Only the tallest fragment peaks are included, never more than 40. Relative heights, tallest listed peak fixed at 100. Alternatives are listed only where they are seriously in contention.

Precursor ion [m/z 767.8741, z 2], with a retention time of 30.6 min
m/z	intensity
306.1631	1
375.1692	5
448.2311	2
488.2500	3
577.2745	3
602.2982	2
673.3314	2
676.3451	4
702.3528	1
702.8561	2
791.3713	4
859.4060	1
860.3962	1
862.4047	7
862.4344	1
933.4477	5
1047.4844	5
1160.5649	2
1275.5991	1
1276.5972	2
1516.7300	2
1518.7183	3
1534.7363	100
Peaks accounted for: 306.1631 [y2], 375.1692 [b3], 448.2311 [y4], 488.2500 [b4], 577.2745 [y5], 602.2982 [b5], 673.3314 [b6], 676.3451 [y6], 702.3528 [y13(2+)], 791.3713 [y7], 859.4060 [b8], 862.4047 [y8], 933.4477 [y9], 1047.4844 [y10], 1160.5649 [y11], 1275.5991 [y12], 1534.7363 [precursor]
First choice: MKDLNAADVEAAMR
Probability: 0.99
Also possible: none
PTMs: none
Elemental formula: C62H107N19O22S2
Calculated monoisotopic mass: 1533.7279 Da
Matched intensity: 93%
Cleavages seen: 11 of 13

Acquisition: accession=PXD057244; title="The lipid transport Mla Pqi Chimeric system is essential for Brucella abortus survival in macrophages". The sample was obtained from Brucella abortus. The sample: material: cell lysate; extract: Strep-tag affinity pull-down of MpcA (MagStrep XT beads). Proteins were cut into peptides with trypsin. The instrument used was timsTOF Pro.